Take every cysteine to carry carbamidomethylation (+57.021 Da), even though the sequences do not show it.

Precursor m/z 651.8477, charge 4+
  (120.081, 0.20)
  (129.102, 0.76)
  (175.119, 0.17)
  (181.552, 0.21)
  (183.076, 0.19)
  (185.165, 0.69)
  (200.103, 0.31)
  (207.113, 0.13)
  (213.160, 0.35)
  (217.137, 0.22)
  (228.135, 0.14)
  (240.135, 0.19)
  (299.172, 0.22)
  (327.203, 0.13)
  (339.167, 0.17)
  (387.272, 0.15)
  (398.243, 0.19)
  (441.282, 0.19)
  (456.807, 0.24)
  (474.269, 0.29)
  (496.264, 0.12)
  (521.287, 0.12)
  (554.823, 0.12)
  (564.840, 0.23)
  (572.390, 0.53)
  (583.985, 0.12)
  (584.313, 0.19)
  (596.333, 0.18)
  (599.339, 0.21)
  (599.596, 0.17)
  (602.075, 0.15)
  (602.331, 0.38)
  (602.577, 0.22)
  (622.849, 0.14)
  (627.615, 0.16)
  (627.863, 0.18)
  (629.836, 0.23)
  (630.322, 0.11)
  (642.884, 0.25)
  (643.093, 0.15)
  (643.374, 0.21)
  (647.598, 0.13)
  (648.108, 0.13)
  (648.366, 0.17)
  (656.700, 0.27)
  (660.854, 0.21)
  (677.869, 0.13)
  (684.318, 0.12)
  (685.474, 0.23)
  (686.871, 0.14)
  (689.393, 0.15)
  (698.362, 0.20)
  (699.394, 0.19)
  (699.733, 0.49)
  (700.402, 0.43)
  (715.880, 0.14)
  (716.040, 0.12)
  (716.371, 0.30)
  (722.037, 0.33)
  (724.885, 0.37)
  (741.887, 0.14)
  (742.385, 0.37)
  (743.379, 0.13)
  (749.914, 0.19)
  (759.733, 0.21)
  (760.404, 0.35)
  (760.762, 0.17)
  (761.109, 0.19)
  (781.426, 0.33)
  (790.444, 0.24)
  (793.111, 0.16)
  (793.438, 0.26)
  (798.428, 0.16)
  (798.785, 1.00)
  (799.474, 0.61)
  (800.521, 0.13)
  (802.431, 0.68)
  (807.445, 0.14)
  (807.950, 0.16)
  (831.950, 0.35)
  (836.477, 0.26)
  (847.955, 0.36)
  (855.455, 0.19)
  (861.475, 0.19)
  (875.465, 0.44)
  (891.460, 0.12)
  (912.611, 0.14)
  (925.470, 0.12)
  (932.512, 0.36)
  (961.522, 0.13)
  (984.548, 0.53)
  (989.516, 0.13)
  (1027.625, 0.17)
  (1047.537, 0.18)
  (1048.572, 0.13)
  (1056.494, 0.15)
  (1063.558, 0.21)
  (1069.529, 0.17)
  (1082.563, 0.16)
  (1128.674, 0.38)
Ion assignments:
y1 +R 175.12
y4 +EVA 474.27
y6 +SK 689.39
y7 +T 790.44
y8 +A 861.48
y9 +A 932.51
y10 +M 1063.56
y11^2 +K 596.33
y12^2 +E 660.85
y13^2 +Q 724.89
y14^2 +L 781.43
y14^3 521.29
y15^2 +T 831.95
y16^2 +S 875.47
y16^3 583.99
y18^2 +DL 989.52
y19^3 +D 698.36
y20^2 +A 1082.56
y20^3 722.04
y21^3 +L 759.73
y22^3 +K 802.43
y22^4 602.08
b2 +AQ 200.10
b4 +KL 441.28
b7 +ADD 742.39
b8 +L 855.46
y13-H2O^2 715.88
y13-NH3^2 716.37
b2-NH3 183.08
b9-NH3 925.47
prec-NH3^4 647.60
Plausible peptides:
- AQKLADDLSTLQEKMAATSKEVAR - 99%
Calculated mass: 2603.3589 Da
Cleavages seen: 19 of 23
Observed mass: 2603.362 Da
Residues the ladder does not order: A1-Q2, S19-K20, E21-A23

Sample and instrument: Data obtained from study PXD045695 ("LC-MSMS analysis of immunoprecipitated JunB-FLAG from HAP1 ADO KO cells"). Species: Homo sapiens. Experimental condition: strain: HAP1; material: cells; genotype: ADO knockout, transfected with JUNB-FLAG plasmid; health: chronic myelogenous leukemia derived cell line; treatment: non-targeting control siRNA; dose: 25 nM siRNA; medium: IMDM; extract: JUNB-FLAG immunoprecipitation (Flag-Trap), Arg-C digest. The mass spectrometer used was Orbitrap Eclipse, with HCD as the fragmentation method.